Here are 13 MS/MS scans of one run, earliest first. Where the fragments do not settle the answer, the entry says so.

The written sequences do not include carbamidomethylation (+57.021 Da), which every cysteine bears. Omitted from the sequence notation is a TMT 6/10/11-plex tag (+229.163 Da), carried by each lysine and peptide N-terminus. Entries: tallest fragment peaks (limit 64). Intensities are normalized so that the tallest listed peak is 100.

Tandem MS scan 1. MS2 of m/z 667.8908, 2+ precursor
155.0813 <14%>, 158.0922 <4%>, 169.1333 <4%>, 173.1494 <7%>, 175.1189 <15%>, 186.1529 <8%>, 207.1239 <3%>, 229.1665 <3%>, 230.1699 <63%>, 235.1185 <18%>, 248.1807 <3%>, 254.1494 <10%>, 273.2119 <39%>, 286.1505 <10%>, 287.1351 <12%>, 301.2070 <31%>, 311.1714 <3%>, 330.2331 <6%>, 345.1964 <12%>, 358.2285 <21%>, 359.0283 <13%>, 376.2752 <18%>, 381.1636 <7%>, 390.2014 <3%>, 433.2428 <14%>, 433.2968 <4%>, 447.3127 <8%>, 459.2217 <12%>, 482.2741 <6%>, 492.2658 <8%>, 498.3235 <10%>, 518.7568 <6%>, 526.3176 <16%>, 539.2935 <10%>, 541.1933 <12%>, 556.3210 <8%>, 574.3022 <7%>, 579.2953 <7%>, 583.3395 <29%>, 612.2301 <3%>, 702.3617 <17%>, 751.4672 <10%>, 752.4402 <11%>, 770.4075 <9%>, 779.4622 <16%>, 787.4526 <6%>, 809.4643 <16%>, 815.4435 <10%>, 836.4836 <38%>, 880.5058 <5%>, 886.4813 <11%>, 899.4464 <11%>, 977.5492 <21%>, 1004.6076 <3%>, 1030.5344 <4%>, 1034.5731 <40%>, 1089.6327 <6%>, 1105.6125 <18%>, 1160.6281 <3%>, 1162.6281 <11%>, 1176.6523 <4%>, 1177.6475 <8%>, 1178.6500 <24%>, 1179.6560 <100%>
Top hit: AGPAGPVGPVGAR (confidence 99%)
Matched intensity: 50%; Protein: Collagen alpha-1(I) chain (COL1A1, P02452); Protein positions: 1072-1084
What each peak is:
158.0922 → y1-17
175.1189 → y1
230.1699 → intact tag
254.1494 → internal-GPV
273.2119 → a1
286.1505 → y3-17
301.2070 → b1
311.1714 → internal-GPVG
330.2331 → a2
358.2285 → b2
482.2741 → y5-17
498.3235 → a4
526.3176 → b4
539.2935 → y6-17
556.3210 → y6
583.3395 → b5
751.4672 → a7
752.4402 → y8
779.4622 → b7
809.4643 → y9
836.4836 → b8
880.5058 → y10
977.5492 → y11
1034.5731 → y12
1089.6327 → b11

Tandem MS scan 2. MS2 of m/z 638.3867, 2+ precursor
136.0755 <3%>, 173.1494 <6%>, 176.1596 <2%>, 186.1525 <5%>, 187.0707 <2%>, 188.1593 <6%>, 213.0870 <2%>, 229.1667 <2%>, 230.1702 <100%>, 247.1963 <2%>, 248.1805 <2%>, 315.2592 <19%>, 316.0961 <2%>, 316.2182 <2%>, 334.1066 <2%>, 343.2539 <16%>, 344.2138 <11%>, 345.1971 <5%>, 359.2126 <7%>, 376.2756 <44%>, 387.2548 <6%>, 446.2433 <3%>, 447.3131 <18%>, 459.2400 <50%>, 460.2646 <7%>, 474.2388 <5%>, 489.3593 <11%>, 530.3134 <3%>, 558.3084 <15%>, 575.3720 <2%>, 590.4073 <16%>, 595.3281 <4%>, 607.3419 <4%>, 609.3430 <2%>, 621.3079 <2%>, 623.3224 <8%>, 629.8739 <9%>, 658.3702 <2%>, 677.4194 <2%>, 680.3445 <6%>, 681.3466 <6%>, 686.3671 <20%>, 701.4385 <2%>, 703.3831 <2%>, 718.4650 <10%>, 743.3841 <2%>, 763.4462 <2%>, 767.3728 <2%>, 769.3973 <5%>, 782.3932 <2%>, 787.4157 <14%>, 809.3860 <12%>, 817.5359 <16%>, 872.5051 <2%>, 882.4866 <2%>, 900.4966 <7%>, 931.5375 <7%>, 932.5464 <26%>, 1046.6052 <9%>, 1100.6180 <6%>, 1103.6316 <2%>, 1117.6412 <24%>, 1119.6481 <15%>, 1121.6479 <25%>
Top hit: NDVQTLK (confidence 99%)
Matched intensity: 54%; Protein: Plectin (PLEC, Q15149); Protein positions: 591-597
What each peak is:
230.1702 → intact tag
316.2182 → a1
344.2138 → b1
376.2756 → y1
459.2400 → b2
489.3593 → y2
530.3134 → a3
558.3084 → b3
590.4073 → y3
629.8739 → parent-17^2
658.3702 → a4
686.3671 → b4
701.4385 → y4-17
718.4650 → y4
769.3973 → b5-18
787.4157 → b5
817.5359 → y5
872.5051 → a6
882.4866 → b6-18
900.4966 → b6

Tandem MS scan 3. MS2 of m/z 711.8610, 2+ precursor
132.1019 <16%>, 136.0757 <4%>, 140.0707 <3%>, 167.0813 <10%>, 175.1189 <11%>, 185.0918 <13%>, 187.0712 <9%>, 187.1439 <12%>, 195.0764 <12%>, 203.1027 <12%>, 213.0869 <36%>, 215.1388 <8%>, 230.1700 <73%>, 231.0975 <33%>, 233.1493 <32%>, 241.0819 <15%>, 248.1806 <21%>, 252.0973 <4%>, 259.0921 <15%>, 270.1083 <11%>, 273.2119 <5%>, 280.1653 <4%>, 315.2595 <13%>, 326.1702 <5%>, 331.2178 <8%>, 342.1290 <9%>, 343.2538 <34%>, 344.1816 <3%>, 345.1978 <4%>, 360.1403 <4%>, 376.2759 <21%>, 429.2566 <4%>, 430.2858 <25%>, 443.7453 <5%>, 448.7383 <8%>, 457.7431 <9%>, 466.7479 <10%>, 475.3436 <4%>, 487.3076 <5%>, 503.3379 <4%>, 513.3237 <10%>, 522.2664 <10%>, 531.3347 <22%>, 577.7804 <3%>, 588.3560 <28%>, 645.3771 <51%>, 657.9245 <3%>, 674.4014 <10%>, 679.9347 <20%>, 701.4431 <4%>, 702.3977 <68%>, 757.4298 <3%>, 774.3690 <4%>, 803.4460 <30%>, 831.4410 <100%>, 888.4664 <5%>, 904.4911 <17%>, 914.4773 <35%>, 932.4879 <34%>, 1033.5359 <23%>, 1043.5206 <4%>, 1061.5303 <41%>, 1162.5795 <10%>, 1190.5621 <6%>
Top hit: ISTGGGETEETL (confidence 99%)
Matched intensity: 77%; Protein: Periostin (POSTN, Q15063); Protein positions: 765-776
What each peak is:
132.1019 → y1
187.0712 → internal-GE
203.1027 → internal-ET-28
213.0869 → internal-ET-18
215.1388 → y2-18
230.1700 → intact tag
231.0975 → internal-ET
233.1493 → y2
241.0819 → internal-EE-18
259.0921 → internal-EE
315.2595 → a1
342.1290 → internal-ETE-18
343.2538 → b1
344.1816 → y3-18
360.1403 → internal-ETE
430.2858 → b2
503.3379 → a3
513.3237 → b3-18
531.3347 → b3
588.3560 → b4
645.3771 → b5
674.4014 → a6
702.3977 → b6
803.4460 → a7
831.4410 → b7
904.4911 → a8
914.4773 → b8-18
932.4879 → b8
1033.5359 → a9
1043.5206 → b9-18
1061.5303 → b9
1162.5795 → a10
1190.5621 → b10

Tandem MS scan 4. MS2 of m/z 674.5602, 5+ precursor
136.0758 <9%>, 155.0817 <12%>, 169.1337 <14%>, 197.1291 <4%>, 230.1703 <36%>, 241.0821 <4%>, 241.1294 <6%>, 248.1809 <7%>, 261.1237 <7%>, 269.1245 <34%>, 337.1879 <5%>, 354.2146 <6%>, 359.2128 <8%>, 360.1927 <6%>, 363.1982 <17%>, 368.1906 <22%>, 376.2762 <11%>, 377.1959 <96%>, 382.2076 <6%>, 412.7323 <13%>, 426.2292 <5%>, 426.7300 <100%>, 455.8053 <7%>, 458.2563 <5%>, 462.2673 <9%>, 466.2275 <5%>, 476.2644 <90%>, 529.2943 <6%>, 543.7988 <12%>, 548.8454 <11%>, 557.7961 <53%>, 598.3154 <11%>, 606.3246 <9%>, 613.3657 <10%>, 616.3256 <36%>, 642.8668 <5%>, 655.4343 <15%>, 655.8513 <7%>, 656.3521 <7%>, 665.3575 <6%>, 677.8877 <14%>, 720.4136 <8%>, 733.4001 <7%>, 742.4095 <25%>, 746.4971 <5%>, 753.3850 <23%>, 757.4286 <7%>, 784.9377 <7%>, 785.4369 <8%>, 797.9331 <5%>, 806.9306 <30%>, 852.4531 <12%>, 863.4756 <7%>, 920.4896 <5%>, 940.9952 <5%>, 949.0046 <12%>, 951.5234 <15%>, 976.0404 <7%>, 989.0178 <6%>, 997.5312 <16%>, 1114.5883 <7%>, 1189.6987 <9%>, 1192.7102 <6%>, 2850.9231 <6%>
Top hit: NNASHVVYPVP[Oxidation]GNLEEEEWVRPVMK as its M+1 isotope (confidence 45%) / NNASHVVYPVPGNLEEEEWVRPVM[Oxidation]K as its M+1 isotope (confidence 40%)
Protein: SWI/SNF complex subunit SMARCC2 (SMARCC2, Q8TAQ2); Protein positions: 172-196
What each peak is for the leading candidate:
136.0758 → Imm-Y
169.1337 → internal-PV-28
197.1291 → internal-PV
230.1703 → intact tag
261.1237 → internal-YP
360.1927 → internal-VYP
368.1906 → b5-18^2
376.2762 → y1
377.1959 → b5^2
426.7300 → b6^2
458.2563 → b2
476.2644 → b7^2
529.2943 → b3
557.7961 → b8^2
598.3154 → b4-18
606.3246 → b9^2
616.3256 → b4
655.8513 → b10^2
656.3521 → b10^2 iso1
753.3850 → b5
852.4531 → b6
951.5234 → b7
1114.5883 → b8

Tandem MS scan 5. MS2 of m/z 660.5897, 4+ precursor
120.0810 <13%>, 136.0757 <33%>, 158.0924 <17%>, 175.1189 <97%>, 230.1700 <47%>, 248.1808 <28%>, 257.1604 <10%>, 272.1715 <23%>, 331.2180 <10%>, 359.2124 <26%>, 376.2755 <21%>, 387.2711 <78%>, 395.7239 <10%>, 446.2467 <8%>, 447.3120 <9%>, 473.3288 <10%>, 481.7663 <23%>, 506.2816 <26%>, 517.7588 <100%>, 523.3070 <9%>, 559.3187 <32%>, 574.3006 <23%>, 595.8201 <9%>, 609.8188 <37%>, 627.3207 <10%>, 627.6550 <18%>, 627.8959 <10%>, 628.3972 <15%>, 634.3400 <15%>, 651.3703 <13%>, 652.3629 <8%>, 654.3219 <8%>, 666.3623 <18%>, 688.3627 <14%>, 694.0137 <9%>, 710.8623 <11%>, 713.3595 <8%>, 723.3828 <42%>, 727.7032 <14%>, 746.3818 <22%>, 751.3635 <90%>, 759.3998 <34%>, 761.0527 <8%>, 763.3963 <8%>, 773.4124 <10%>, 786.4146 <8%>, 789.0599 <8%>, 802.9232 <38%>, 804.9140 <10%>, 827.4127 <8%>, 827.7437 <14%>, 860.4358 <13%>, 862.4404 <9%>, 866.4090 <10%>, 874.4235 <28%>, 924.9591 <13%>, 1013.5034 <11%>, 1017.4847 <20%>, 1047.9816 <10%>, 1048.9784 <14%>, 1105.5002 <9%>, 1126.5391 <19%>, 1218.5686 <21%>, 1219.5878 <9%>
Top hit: EFQREDIALNYRDAEGDLVR as its M+1 isotope (confidence 99%)
Matched intensity: 75%; Protein: Neutrophil cytosol factor 4 (NCF4, Q15080); Protein positions: 277-296
What each peak is:
120.0810 → Imm-F
136.0757 → Imm-Y
158.0924 → y1-17
175.1189 → y1
230.1700 → intact tag
257.1604 → y2-17
331.2180 → a1
359.2124 → b1
387.2711 → y3
395.7239 → b4^2
506.2816 → b2
517.7588 → b6^2
559.3187 → y5
574.3006 → b7^2
609.8188 → b8^2
627.3207 → b13^3
627.6550 → b13^3 iso1
634.3400 → b3
654.3219 → y11^2
666.3623 → b9^2
688.3627 → y6
694.0137 → b15^3
710.8623 → y12^2
723.3828 → b10^2
746.3818 → y13^2
751.3635 → b17^3
759.3998 → y7
773.4124 → b4-17
789.0599 → b18^3
802.9232 → y14^2
804.9140 → b11^2
860.4358 → y15^2
874.4235 → y8
924.9591 → y16^2
1013.5034 → y9-17
1017.4847 → b6-17
1126.5391 → b17^2

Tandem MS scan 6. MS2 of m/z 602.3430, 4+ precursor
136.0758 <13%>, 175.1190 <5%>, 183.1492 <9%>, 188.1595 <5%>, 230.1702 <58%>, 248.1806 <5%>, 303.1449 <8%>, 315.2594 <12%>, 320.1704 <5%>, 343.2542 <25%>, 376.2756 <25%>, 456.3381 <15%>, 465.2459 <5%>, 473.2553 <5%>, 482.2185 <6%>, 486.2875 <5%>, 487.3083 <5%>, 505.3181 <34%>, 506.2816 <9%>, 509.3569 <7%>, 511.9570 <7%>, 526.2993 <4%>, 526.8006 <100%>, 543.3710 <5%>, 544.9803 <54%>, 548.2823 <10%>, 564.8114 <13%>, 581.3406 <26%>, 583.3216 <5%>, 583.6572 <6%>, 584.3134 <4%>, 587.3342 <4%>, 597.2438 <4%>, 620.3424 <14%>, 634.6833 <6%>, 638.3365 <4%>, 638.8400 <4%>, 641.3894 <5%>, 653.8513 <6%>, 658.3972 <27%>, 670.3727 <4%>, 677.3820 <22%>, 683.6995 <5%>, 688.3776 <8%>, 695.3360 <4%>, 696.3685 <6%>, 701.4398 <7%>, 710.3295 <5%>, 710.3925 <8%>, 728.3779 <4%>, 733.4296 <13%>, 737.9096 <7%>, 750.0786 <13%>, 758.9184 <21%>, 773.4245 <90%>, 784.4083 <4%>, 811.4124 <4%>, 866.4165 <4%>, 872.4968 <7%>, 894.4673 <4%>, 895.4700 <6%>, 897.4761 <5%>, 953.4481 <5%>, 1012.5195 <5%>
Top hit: ILSDDVPIRDYRIDEK as its M+1 isotope (confidence 99%)
Matched intensity: 71%; Protein: UV excision repair protein RAD23 homolog A (RAD23A, P54725); Protein positions: 54-69
What each peak is:
136.0758 → Imm-Y
230.1702 → intact tag
315.2594 → a1
320.1704 → internal-YR
343.2542 → b1
376.2756 → y1
456.3381 → b2
487.3083 → y2-18
505.3181 → y2
511.9570 → y10^3
526.8006 → y6^2
543.3710 → b3
544.9803 → y11^3
548.2823 → internal-IRDY
583.3216 → y12^3
583.6572 → y12^3 iso1
584.3134 → y7^2
620.3424 → y3
653.8513 → y8-17^2
658.3972 → b4
677.3820 → b10^2
710.3925 → y9-17^2
733.4296 → y4
758.9184 → b11^2
773.4245 → b5
872.4968 → b6

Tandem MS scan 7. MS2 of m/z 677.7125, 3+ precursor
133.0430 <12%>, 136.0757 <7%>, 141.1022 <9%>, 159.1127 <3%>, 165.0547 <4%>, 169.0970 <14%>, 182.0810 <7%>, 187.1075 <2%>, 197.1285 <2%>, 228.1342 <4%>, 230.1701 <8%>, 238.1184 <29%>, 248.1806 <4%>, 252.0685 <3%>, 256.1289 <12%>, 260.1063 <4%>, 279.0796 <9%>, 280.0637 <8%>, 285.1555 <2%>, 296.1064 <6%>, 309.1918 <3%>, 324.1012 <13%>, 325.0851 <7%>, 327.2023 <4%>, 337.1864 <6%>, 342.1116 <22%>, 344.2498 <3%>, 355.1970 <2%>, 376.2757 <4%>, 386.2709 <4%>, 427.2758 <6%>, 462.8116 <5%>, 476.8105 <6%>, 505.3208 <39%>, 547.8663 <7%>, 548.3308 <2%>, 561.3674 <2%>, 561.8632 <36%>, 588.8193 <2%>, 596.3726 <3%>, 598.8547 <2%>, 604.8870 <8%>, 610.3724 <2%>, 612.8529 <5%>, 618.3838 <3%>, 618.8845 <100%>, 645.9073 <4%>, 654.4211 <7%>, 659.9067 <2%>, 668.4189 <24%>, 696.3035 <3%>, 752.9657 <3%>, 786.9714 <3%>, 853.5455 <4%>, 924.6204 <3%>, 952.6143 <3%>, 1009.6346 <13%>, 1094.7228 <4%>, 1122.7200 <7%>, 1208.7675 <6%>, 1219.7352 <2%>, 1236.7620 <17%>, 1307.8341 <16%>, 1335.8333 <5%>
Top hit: RPLVASVGLNVPASVCY (confidence 99%)
Matched intensity: 81%
What each peak is:
133.0430 → Imm-C(cam)
136.0757 → Imm-Y
141.1022 → internal-PA-28
159.1127 → internal-SV-28
169.0970 → internal-PA
182.0810 → y1
187.1075 → internal-SV
197.1285 → internal-VP
228.1342 → internal-LN
230.1701 → intact tag
238.1184 → internal-PAS-18
256.1289 → internal-PAS
260.1063 → internal-VC
285.1555 → internal-GLN
324.1012 → y2-18
327.2023 → internal-LNV
342.1116 → y2
355.1970 → internal-VPAS
386.2709 → b1
427.2758 → b6^2
476.8105 → b7^2
505.3208 → b8^2
561.8632 → b9^2
610.3724 → b10-17^2
618.8845 → b10^2
659.9067 → b11-17^2
668.4189 → b11^2
696.3035 → y6
786.9714 → b14-18^2
853.5455 → b6
924.6204 → a7
952.6143 → b7
1009.6346 → b8
1094.7228 → a9
1122.7200 → b9
1208.7675 → a10
1219.7352 → b10-17
1236.7620 → b10
1307.8341 → a11
1335.8333 → b11

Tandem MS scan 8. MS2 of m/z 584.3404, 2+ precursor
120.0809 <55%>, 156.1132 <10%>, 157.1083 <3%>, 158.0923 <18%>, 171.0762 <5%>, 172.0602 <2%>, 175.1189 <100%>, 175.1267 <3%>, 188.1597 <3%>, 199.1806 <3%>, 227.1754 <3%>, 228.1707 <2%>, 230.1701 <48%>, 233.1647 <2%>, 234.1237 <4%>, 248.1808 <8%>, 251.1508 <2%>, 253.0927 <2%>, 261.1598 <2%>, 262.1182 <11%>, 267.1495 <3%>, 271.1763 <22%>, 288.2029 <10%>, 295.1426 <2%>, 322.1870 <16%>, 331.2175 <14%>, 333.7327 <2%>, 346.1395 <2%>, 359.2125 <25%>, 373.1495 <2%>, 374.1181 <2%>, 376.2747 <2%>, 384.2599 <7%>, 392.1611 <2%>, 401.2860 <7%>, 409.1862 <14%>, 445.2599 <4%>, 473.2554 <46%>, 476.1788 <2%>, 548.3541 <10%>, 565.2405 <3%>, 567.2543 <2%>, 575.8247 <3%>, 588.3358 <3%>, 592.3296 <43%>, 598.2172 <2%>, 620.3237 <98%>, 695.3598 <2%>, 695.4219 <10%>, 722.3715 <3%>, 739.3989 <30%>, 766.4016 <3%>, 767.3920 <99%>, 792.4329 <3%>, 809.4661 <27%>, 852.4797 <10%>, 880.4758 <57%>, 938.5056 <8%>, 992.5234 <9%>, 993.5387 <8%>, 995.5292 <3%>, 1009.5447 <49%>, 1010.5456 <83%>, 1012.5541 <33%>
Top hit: ENFFLLR (confidence 60%) / ENFFILR (confidence 35%)
What each peak is for the leading candidate:
120.0809 → Imm-F
157.1083 → y1-18
158.0923 → y1-17
175.1189 → y1
199.1806 → internal-LL-28
227.1754 → internal-LL
230.1701 → intact tag
233.1647 → internal-FL-28
234.1237 → internal-NF-28
261.1598 → internal-FL
262.1182 → internal-NF
267.1495 → internal-FF-28
271.1763 → y2-17
288.2029 → y2
295.1426 → internal-FF
331.2175 → a1
359.2125 → b1
384.2599 → y3-17
401.2860 → y3
409.1862 → internal-NFF
445.2599 → a2
473.2554 → b2
548.3541 → y4
575.8247 → parent-17^2
592.3296 → a3
620.3237 → b3
695.4219 → y5
739.3989 → a4
767.3920 → b4
792.4329 → y6-17
809.4661 → y6
852.4797 → a5
880.4758 → b5

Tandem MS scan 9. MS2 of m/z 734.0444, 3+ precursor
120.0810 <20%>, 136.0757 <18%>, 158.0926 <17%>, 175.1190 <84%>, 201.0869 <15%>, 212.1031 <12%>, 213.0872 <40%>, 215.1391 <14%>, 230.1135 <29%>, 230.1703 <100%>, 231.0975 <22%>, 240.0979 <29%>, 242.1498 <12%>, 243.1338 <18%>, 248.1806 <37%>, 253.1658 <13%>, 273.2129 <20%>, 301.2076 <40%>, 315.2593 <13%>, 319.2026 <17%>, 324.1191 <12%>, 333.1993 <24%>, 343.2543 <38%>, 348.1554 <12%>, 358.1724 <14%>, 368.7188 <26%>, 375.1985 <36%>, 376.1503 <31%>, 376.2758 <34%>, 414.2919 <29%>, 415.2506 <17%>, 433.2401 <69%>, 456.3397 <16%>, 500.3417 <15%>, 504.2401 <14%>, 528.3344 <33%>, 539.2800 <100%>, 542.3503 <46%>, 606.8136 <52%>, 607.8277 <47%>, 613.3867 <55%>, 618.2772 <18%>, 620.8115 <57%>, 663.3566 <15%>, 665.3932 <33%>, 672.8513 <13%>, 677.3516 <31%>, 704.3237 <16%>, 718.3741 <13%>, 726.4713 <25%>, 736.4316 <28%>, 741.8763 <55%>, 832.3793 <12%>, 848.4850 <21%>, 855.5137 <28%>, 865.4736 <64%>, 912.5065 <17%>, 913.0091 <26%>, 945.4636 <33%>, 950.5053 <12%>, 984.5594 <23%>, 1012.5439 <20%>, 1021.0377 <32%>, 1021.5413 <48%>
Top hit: ANLHAEPDYLEVLEQQT as its M+1 isotope (confidence 99%)
Matched intensity: 44%; Protein: SLIT and NTRK-like protein 6 (SLITRK6, Q9H5Y7); Protein positions: 825-841
What each peak is:
136.0757 → Imm-Y
230.1135 → y2-18
230.1703 → intact tag
231.0975 → y2-17
273.2129 → a1
301.2076 → b1
333.1993 → b4^2
358.1724 → y3-18
368.7188 → b5^2
376.1503 → internal-PDY
415.2506 → b2
433.2401 → b6^2
500.3417 → a3
528.3344 → b3
539.2800 → b8^2
618.2772 → internal-PDYLE
620.8115 → b9^2
665.3932 → b4
677.3516 → b10^2
736.4316 → b5
741.8763 → b11^2
865.4736 → b6

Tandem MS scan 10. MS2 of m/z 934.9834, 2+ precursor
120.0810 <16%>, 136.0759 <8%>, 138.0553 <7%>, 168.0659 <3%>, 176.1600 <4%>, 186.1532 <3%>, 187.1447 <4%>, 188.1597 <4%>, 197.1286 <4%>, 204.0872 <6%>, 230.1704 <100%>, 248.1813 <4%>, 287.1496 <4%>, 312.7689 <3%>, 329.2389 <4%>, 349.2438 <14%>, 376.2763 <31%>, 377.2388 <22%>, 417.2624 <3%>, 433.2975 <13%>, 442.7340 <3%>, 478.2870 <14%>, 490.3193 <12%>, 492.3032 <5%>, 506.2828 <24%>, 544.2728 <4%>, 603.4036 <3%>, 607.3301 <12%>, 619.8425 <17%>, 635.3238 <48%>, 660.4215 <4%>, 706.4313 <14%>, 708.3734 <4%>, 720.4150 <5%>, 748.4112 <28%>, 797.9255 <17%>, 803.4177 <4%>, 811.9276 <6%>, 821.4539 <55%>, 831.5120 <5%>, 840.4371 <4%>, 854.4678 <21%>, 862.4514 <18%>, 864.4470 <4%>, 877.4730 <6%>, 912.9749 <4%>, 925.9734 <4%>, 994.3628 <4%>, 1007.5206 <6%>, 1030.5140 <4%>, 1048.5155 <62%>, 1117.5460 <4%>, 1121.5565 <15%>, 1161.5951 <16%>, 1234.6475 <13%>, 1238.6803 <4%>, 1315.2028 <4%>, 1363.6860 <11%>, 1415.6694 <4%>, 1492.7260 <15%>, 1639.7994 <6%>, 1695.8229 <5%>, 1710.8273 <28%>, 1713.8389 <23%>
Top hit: FEELNADLFRGTLD (confidence 99%)
Matched intensity: 63%; Protein: Heat shock cognate 71 kDa protein (HSPA8, P11142); Protein positions: 302-315
What each peak is:
120.0810 → Imm-F
230.1704 → intact tag
349.2438 → a1
377.2388 → b1
417.2624 → internal-LFR
478.2870 → a2
506.2828 → b2
544.2728 → y5-17
607.3301 → a3
635.3238 → b3
708.3734 → y6
720.4150 → a4
748.4112 → b4
803.4177 → b12-17^2
811.9276 → b12^2
821.4539 → y7
862.4514 → b5
925.9734 → parent-18^2
1007.5206 → y9
1030.5140 → b7-18
1048.5155 → b7
1121.5565 → y10
1161.5951 → b8
1234.6475 → y11
1363.6860 → y12
1492.7260 → y13

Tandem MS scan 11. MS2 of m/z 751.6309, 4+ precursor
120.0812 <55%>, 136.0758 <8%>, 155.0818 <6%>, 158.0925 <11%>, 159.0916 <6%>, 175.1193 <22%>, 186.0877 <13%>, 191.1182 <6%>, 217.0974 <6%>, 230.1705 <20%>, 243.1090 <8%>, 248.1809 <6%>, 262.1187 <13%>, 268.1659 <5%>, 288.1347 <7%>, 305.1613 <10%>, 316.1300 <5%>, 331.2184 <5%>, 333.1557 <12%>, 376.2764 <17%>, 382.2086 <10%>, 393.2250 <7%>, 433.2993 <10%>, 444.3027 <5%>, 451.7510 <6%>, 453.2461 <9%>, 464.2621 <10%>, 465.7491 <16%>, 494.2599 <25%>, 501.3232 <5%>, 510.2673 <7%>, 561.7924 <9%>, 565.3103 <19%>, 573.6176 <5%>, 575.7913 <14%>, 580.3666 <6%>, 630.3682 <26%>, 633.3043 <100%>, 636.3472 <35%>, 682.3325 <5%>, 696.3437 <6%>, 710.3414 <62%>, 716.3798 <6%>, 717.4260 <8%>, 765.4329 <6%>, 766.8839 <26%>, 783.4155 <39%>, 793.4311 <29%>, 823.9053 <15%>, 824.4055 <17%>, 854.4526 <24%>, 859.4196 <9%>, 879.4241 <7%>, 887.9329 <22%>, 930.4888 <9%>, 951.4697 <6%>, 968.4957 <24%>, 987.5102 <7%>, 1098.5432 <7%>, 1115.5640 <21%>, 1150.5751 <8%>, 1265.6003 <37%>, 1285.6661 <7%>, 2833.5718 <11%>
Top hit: TLGEYHGYDPGINAGIFNAFATAAFR as its M+1 isotope (confidence 99%)
Matched intensity: 87%; Protein: Peroxidasin homolog (PXDN, Q92626); Protein positions: 1046-1071
What each peak is:
120.0812 → Imm-F
136.0758 → Imm-Y
155.0818 → internal-PG
158.0925 → y1-17
175.1193 → y1
186.0877 → internal-NA
230.1705 → intact tag
243.1090 → internal-NAG
262.1187 → internal-FN
268.1659 → internal-PGI
305.1613 → y2-17
331.2184 → b1
333.1557 → internal-FNA
382.2086 → internal-PGIN
393.2250 → y3
444.3027 → b2
453.2461 → internal-PGINA
464.2621 → y4
465.7491 → b6^2
494.2599 → b7^2
501.3232 → b3
510.2673 → internal-PGINAG
565.3103 → y5
575.7913 → b8^2
630.3682 → b4
633.3043 → b9^2
636.3472 → y6
710.3414 → b11^2
765.4329 → a5
766.8839 → b12^2
783.4155 → y7
793.4311 → b5
823.9053 → b13^2
824.4055 → b13^2 iso1
854.4526 → y8
859.4196 → b14^2
879.4241 → b15-17^2
887.9329 → b15^2
930.4888 → b6
951.4697 → y9-17
968.4957 → y9
987.5102 → b7
1098.5432 → y10-17
1115.5640 → y10
1150.5751 → b8
1265.6003 → b9
1285.6661 → y12

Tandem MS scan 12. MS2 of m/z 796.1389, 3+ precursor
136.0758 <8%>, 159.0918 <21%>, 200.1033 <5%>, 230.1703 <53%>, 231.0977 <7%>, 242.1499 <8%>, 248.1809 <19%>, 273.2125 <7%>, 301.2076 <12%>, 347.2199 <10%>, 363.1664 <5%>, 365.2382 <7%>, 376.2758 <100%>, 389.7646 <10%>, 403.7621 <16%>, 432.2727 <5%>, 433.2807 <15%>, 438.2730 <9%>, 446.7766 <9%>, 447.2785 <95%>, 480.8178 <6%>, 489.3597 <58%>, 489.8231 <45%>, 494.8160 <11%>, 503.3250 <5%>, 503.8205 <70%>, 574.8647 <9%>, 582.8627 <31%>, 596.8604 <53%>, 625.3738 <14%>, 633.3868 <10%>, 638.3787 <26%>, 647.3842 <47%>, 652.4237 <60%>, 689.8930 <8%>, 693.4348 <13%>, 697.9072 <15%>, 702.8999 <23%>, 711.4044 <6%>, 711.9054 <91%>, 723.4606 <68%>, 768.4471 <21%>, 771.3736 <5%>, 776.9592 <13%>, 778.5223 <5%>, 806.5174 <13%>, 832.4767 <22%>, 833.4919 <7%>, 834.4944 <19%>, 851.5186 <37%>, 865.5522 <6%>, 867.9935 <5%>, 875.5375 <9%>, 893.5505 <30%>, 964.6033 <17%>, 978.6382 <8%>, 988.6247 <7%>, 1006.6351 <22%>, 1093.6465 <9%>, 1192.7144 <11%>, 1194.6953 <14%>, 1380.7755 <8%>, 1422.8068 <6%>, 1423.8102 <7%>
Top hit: none found

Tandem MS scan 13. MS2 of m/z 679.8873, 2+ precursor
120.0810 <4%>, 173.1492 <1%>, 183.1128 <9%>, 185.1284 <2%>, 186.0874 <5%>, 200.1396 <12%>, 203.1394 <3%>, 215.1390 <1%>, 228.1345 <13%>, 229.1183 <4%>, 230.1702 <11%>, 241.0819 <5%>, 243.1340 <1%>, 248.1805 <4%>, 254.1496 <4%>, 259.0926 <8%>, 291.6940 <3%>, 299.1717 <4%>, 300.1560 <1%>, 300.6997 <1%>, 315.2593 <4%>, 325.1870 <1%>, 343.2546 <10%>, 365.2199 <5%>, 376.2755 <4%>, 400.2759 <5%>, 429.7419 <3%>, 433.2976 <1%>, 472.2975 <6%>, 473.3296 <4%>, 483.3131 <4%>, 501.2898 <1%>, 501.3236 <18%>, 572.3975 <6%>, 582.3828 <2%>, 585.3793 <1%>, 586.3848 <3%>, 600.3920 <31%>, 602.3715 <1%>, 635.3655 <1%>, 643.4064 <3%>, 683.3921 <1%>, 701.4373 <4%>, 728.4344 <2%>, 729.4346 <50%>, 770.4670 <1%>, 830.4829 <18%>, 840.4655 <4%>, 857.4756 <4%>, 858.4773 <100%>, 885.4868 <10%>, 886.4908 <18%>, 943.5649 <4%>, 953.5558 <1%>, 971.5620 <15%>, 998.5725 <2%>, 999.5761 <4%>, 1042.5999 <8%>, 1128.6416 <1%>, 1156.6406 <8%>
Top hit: LGTVEELANLA (confidence 99%)
Matched intensity: 79%; Protein: 2,4-dienoyl-CoA reductase [(3E)-enoyl-CoA-producing], mitochondrial (DECR1, Q16698); Protein positions: 271-281
What each peak is:
185.1284 → y2-18
186.0874 → internal-AN
200.1396 → internal-NL-28
203.1394 → y2
215.1390 → internal-EL-28
228.1345 → internal-NL
229.1183 → internal-VE
230.1702 → intact tag
241.0819 → internal-EE-18
243.1340 → internal-EL
259.0926 → internal-EE
299.1717 → y3-18
300.1560 → y3-17
315.2593 → a1
343.2546 → b1
400.2759 → b2
473.3296 → a3
483.3131 → b3-18
501.3236 → b3
572.3975 → a4
582.3828 → b4-18
600.3920 → b4
701.4373 → a5
729.4346 → b5
830.4829 → a6
840.4655 → b6-18
858.4773 → b6
943.5649 → a7
953.5558 → b7-18
971.5620 → b7
1042.5999 → b8
1128.6416 → a9
1156.6406 → b9

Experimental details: The sample was taken from Homo sapiens. The sample: material: lung tissue; clinical group: never-smoker lung adenocarcinoma without EGFR or ALK alteration; extract: tryptic peptides, high-pH reversed-phase fraction, global proteome; fraction: 15. Proteins were subjected to digestion with trypsin. Fragmentation by HCD; spectra measured on Q Exactive.